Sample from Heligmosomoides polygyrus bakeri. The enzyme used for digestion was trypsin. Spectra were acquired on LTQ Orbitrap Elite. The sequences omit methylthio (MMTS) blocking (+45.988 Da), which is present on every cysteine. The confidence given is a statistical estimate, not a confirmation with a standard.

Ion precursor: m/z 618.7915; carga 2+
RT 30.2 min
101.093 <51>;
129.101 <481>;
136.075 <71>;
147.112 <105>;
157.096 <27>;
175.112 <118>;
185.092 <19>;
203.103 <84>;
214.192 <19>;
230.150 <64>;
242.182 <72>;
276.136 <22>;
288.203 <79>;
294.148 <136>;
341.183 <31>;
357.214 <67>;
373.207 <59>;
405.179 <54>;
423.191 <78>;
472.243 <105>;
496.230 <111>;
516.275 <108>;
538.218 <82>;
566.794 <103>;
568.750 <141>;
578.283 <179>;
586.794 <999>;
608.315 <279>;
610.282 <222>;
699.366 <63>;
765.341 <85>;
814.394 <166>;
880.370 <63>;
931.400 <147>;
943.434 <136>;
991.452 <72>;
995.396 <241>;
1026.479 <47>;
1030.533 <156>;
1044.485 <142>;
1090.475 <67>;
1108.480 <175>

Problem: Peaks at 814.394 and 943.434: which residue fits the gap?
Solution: The residue matching the gap of 129.040 is glutamate (E), residue mass 129.043.

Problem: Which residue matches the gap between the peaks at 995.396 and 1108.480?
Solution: The spacing of 113.084 matches leucine or isoleucine (L/I), whose residue mass is 113.084.

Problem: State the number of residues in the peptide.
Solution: Residues: 10.

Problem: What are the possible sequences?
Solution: KLDDQVDEM[+15.9949]K
Probability: 0.99

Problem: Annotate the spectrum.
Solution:
586.794: prec-CH4SO++
129.101: y1-H2O
995.396: y8
610.282: prec-NH3++
1108.480: y9
814.394: b7
931.400: y8-CH4SO
1044.485: y9-CH4SO
294.148: y2
943.434: b8
472.243: b4
147.112: y1
765.341: y6
538.218: y4
423.191: y3
242.182: b2
357.214: b3
1090.475: b9
230.150: y2-CH4SO
699.366: b6
880.370: y7
405.179: y3-H2O
1026.479: b9-CH4SO
341.183: b6-H2O++
276.136: y2-H2O
214.192: a2